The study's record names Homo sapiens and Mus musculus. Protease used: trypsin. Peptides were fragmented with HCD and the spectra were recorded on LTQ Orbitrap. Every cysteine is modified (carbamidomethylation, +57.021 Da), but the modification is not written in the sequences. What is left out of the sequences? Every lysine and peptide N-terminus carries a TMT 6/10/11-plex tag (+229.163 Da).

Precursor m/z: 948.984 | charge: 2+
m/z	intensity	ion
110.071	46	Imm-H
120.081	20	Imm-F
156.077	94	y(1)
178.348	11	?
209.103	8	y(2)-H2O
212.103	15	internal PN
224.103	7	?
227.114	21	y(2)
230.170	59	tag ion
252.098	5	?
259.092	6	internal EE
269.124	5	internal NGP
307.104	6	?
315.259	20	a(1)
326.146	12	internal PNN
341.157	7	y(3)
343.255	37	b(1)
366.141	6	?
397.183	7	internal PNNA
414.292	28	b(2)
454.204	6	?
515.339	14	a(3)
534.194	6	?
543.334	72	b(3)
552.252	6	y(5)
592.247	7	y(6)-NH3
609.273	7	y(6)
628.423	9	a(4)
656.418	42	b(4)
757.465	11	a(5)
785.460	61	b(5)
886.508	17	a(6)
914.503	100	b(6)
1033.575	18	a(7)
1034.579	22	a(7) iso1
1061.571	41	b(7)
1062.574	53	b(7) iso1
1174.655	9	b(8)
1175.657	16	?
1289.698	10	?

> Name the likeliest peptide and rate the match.
1) LAELEEFINGPNNAH 0.99

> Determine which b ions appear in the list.
b1, b2, b3, b4, b5, b6, b7 and b8.

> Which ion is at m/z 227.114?
m/z 227.114 = y(2); the last 2 residues (AH), charge 1+.

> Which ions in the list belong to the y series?
y1, y2, y3, y5 and y6.

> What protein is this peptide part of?
Clathrin heavy chain 1 (CLTC, Q00610, Homo sapiens), residues 1183 to 1197; it is shared, with other genes numbering 2.